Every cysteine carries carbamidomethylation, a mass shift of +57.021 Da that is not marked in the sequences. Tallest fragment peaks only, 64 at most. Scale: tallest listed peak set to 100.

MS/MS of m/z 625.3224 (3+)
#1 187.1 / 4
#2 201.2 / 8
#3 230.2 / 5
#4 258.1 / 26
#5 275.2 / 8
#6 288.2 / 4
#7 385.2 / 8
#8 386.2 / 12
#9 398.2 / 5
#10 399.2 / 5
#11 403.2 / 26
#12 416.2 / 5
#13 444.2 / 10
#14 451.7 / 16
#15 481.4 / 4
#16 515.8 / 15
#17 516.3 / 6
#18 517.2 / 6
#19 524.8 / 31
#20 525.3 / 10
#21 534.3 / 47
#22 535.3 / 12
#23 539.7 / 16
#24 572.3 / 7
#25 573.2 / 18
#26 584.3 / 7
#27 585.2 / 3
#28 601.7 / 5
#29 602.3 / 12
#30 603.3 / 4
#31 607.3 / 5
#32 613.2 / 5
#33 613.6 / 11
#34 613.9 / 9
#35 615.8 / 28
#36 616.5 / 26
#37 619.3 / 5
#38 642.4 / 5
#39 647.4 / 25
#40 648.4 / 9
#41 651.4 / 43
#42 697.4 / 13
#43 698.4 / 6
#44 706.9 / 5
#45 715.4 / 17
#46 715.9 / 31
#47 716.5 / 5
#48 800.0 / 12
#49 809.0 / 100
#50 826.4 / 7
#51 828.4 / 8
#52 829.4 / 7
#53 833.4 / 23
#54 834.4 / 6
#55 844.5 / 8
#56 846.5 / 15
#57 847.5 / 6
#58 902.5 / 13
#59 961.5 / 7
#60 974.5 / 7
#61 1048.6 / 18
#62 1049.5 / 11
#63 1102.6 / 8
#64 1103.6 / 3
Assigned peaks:
y8++ 403.2
y9 +P 902.5
y9++ 451.7
y10++ +K 515.8
y11++ +I 572.3
y13++ +GT 651.4
y15++ +WE 809.0
y15+++ 539.7
b2 +AW 258.1
b3 +W 444.2
b4 +E 573.2
b7 +GTI 844.5
b12++ 715.4
y12-H2O++ 613.9
y13-H2O++ 642.4
b7-H2O 826.4
a2 230.2
a3 416.2
Candidates, best first:
* AWWEGTIKPQMTAGGLK | high
Chemical formula: C86H132N22O23S
Calculated mass: 1872.9556 Da
Mass error: -5.5 ppm
Cleavages seen: 8 of 16
Species: Prymnesium parvum

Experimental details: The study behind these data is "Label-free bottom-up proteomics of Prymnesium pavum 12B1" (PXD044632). The analysed material came from Prymnesium parvum. Conditions of this sample: strain: 12B1; material: lyophilized cell pellet; extract: tryptic peptides (urea/SDS lysate). Protease: trypsin. Fragmentation by CID; spectra measured on Orbitrap Fusion. Low-resolution MS/MS; allow 0.5 m/z on fragment masses.